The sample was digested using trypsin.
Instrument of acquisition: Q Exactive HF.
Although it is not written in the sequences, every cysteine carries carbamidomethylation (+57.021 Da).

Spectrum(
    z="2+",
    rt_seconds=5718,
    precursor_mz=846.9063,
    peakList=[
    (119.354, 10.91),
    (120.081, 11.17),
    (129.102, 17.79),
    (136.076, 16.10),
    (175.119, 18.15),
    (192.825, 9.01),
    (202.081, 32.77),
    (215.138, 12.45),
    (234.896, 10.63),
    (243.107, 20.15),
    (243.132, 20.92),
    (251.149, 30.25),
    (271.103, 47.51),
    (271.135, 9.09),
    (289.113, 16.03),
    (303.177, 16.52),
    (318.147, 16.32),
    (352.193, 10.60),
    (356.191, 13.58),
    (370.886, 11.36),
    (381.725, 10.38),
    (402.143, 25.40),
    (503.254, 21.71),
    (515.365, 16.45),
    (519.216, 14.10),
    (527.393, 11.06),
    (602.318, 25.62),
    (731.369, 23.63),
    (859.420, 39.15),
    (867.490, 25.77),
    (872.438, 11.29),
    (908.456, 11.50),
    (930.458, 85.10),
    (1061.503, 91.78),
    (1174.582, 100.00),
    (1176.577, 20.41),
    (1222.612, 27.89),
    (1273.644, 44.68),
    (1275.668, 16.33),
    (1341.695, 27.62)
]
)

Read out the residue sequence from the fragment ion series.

With m/z 846.9063 and charge 2+, the precursor has a neutral mass of 1691.798 Da.

y series, C-terminal end first, starting from the mass of water plus a proton (19.018):
y1 175.119: +156.101 = R
y2 303.177: +128.058 = Q
y4 503.254: +200.077 = possibly A + E
y5 602.318: +99.064 = V
y6 731.369: +129.051 = E
y7 859.420: +128.051 = Q
y8 930.458: +71.038 = A
y9 1061.503: +131.045 = M
y10 1174.582: +113.079 = L/I
y11 1273.644: +99.062 = V
Gap between the last y ion and the whole peptide (MH+): 419.16 = an unassigned stretch

Take a proton (1.007) as the start and read the b series from the N-terminus:
b2 202.081: +201.074 = possibly N + S
b3 289.113: +87.032 = S
b5 519.216: +230.103 = possibly E + T, or M + V

Joining the ladders at b 289.113 and y 1273.644: 131.06 = M

Together the steps give [201.074]SMVLMAQEV[200.077]QR, with each open stretch written as its mass. L stands for leucine or isoleucine, which have the same mass.

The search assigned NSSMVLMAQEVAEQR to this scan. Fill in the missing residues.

201.074 Da is NS, whose residues add up to 201.075.
200.077 Da is AE, whose residues add up to 200.080.
The peptide's calculated mass is 1691.797 Da.

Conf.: 99%
Marked peaks: 175.119 = y_1 | 202.081 = b_2 | 271.103 = b_3-H2O | 289.113 = b_3 | 303.177 = y_2 | 318.147 = internal-SMV | 402.143 = b_4-H2O | 503.254 = y_4 | 519.216 = b_5 | 602.318 = y_5 | 731.369 = y_6 | 859.420 = y_7 | 930.458 = y_8 | 1061.503 = y_9 | 1174.582 = y_10 | 1273.644 = y_11